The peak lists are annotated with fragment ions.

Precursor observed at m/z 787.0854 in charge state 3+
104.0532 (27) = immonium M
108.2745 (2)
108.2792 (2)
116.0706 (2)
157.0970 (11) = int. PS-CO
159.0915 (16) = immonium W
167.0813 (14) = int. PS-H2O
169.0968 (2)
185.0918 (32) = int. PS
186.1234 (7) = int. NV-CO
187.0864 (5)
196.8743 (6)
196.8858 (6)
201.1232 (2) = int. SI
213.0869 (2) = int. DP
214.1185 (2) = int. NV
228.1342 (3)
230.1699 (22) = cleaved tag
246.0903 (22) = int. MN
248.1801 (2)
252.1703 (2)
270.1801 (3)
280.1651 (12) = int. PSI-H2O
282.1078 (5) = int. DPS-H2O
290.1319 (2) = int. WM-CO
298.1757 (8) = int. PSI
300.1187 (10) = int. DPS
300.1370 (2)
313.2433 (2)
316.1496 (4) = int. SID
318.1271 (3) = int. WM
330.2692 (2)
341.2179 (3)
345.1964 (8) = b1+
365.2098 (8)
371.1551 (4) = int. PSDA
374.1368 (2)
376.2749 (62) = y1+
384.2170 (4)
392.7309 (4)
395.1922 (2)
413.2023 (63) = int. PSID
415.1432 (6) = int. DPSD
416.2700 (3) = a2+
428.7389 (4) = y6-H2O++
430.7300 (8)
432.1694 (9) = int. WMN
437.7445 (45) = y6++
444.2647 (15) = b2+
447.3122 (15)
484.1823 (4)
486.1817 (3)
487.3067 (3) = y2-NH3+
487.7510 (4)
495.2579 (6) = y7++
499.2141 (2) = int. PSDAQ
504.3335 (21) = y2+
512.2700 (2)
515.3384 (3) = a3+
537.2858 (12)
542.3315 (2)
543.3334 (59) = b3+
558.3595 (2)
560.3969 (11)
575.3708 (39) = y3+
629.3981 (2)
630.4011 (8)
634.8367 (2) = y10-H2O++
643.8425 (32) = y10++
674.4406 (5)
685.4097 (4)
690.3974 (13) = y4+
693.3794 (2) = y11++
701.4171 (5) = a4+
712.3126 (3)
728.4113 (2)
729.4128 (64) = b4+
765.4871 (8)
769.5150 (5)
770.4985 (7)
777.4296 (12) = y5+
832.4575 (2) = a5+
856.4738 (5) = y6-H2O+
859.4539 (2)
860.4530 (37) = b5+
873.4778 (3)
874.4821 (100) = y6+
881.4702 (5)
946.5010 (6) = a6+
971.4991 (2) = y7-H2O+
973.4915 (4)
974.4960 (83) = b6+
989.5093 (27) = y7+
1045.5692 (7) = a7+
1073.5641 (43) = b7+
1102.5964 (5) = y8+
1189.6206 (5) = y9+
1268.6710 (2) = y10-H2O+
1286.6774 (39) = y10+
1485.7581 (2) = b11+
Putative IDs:
1. (tmt)-DVVWMNVPSIDPSDAQK(tmt) [0.99]
Mods: a TMT 6/10/11-plex tag on the N-terminus and a TMT 6/10/11-plex tag on K17; Chemical formula: C99[13C]8H169N23[15N]2O32S; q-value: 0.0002; Protein match: Glycine betaine/L-proline ABC transporter substrate-binding protein ProX (proX, A0A6P1ZF96); Position in protein: 226-242; Organism: Oceanidesulfovibrio marinus; Observed mass: 2358.234 Da

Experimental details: Sample: Oceanidesulfovibrio marinus. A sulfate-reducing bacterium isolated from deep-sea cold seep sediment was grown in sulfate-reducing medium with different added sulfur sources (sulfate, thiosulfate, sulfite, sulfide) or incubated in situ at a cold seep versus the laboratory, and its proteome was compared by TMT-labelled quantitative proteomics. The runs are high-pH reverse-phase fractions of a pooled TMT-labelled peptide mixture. Sample conditions: run type: fraction series; strain: CS1; material: cells. The sample was digested using trypsin. Fragmentation by HCD; spectra measured on Q Exactive Plus.